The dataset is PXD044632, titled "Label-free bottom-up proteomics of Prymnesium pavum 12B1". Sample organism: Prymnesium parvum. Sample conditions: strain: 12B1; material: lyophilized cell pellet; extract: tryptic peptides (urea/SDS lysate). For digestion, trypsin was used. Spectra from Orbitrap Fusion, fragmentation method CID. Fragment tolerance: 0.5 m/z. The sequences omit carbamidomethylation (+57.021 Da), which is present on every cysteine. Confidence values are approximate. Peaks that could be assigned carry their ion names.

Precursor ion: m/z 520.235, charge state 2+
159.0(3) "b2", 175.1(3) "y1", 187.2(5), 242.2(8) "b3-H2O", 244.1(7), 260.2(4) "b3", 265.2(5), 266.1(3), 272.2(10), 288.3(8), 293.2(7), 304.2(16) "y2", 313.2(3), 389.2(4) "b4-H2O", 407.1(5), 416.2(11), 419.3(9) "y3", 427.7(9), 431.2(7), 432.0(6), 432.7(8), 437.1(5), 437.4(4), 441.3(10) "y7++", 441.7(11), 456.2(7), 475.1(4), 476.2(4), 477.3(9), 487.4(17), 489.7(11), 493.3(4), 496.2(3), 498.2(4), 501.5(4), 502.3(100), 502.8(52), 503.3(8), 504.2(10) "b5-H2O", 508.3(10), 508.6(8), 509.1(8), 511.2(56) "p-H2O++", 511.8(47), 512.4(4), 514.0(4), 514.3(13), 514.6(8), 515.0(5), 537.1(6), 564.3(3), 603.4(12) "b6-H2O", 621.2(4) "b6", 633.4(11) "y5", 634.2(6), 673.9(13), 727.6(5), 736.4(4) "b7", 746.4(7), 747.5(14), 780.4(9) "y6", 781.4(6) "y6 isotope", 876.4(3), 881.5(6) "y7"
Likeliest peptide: GTTFDVDER, probability 0.99
Chemical formula: C43H66N12O18
Share of listed intensity explained: 26%
Protein: Mitogen-activated protein kinase (AB1Y20_005789, A0AB34J0F1)
Protein's organism: Prymnesium parvum
Residues the ladder does not order: G1-T2, D5-V6